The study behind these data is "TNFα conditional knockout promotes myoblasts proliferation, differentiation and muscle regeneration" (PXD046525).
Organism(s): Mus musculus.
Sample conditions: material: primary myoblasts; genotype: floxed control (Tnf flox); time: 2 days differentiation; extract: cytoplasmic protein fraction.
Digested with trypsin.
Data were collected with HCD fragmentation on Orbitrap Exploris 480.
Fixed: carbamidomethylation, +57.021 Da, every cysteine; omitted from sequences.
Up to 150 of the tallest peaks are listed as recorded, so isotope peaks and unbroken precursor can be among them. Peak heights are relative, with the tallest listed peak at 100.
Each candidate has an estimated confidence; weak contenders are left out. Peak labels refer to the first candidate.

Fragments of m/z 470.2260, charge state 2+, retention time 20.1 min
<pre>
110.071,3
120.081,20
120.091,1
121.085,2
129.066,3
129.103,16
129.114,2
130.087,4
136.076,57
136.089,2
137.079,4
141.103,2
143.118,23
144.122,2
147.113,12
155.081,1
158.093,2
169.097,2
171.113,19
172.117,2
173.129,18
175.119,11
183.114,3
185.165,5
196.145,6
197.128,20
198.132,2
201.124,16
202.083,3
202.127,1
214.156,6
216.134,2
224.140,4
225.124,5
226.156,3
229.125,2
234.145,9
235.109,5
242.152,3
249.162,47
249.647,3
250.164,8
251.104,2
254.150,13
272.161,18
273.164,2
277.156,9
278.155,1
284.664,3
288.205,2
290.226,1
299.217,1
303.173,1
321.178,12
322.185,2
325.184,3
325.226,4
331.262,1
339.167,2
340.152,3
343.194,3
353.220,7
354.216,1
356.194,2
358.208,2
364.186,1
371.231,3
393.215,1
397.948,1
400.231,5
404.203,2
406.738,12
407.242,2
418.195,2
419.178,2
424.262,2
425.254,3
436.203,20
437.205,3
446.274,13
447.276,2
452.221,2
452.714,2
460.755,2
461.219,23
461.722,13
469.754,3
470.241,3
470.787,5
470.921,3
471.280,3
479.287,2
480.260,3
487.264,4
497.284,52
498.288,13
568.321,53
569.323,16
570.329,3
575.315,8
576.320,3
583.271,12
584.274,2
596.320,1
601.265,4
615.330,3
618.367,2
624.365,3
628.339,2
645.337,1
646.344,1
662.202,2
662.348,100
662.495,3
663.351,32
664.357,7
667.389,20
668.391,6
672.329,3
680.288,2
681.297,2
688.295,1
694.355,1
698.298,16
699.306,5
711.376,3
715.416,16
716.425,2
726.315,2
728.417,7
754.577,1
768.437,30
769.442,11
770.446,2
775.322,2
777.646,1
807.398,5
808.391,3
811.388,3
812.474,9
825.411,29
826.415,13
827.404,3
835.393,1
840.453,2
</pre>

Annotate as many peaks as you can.
461.219 [precursor-H2O++], 120.081 [immonium F], 436.203 [y4], 129.103 [y1-H2O], 698.298 [y6], 461.722 [precursor-H2O++ isotope], 321.178 [y3], 583.271 [y5], 147.113 [y1], 234.145 [y2], 214.156 [a2], 225.124 [b2-NH3], 699.306 [y6 isotope], 601.265 [b5-H2O], 130.087 [y1-NH3], 224.140 [b2-H2O], 340.152 [b3-NH3], 811.388 [y7], 242.152 [b2], 437.205 [y4 isotope], 584.274 [y5 isotope], 680.288 [y6-H2O], 216.134 [y2-H2O], 339.167 [b3-H2O], 419.178 [y4-NH3], 418.195 [y4-H2O], 775.322 [b7-H2O], 121.085 [immonium F isotope], 688.295 [b6-H2O]

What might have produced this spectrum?
QLDFN(+0.98)SSK (secure)

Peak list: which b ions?
b2.